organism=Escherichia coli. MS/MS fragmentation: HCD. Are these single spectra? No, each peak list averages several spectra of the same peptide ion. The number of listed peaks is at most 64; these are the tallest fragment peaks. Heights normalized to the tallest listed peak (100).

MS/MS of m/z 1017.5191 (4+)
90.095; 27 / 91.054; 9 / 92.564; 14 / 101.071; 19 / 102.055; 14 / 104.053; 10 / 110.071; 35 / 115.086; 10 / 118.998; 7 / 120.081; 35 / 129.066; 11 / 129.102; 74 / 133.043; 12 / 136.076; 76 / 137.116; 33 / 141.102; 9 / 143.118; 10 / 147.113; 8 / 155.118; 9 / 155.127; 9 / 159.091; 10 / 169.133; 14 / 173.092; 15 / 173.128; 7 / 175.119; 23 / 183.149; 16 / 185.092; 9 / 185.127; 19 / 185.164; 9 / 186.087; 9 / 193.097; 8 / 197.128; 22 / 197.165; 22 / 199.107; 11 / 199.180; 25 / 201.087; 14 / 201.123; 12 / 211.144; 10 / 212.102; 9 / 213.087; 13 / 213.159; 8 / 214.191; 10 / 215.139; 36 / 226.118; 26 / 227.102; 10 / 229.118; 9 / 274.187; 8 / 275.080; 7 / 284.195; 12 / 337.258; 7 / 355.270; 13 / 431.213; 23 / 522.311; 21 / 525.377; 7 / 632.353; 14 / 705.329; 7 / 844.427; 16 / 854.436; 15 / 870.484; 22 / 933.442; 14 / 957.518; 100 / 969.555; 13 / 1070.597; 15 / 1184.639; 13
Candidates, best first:
- KIIVAC[Carbamidomethyl]GGAVATSTMAAEEIKELC[Carbamidomethyl]QNHNIPVELIQCR, probability 90%
Modified residues: carbamidomethylation on C6 and carbamidomethylation on C24 | Theoretical neutral mass: 4066.0472 Da | Intensity explained: 33% | Bonds covered: 9 of 36 | Protein's organism: Escherichia coli | Residues the ladder does not order: K1-I3, V4-A5, C6-A9, A11-H27, P30-E32, L33-C36
Explained peaks:
101.071,immonium Q
102.055,immonium E
104.053,immonium M
110.071,immonium H
133.043,immonium C(cam)
169.133,b3-H2O++
175.119,y1
186.087,internal GGA
214.191,a2
275.080,internal C[Carbamidomethyl]GG
284.195,internal IVA
337.258,b3-H2O
355.270,b3
525.377,b5
632.353,y5
870.484,b9
957.518,y8
969.555,b10
1070.597,y9
1184.639,y10